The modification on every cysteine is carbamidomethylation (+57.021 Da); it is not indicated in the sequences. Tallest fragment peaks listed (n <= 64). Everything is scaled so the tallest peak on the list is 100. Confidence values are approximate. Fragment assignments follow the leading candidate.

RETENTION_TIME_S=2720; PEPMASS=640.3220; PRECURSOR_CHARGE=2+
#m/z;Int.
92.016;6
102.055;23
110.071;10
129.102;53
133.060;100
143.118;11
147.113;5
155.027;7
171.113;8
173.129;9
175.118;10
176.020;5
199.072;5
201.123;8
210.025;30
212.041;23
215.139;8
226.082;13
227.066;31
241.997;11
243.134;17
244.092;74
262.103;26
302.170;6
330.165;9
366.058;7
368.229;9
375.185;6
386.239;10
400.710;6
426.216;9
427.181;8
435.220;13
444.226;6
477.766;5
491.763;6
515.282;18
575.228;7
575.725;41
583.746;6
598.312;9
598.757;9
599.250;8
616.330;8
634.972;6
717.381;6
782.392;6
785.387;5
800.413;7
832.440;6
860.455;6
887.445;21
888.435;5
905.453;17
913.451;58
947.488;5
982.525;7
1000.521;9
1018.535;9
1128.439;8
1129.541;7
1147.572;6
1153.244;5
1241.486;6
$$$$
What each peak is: 133.060 is y1, 244.092 is y2-H2O, 262.103 is y2, 102.055 is E immonium, 887.445 is b9-H2O, 515.282 is b5, 905.453 is b9, 386.239 is b4, 1000.521 is b10-H2O, 330.165 is int(VET), 1018.535 is b10, 598.312 is b6-H2O, 368.229 is b4-H2O, 616.330 is b6, 800.413 is b8-H2O, 1147.572 is b11, 444.226 is b9-H2O^2, 400.710 is b8-H2O^2, 302.170 is int(TSL), 375.185 is y3, 717.381 is b7, 888.435 is b9-NH3
Assignment: ASKVETTTSLEN
Certainty: high, 99%
Mods: none; Explained intensity: 43%; Bond coverage: 7 of 11; Protein: Clustered mitochondria protein homolog (Cluh, Q5SW19); Species: Mus musculus; Neutral mass: 1278.629 Da; Cleavage: one end was not made by the enzyme; Order taken from the database: A1-V4, T8-S9

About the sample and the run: Species in the dataset: Homo sapiens and Mus musculus. Digestion was done with trypsin. The experiment used Q Exactive as its mass spectrometer.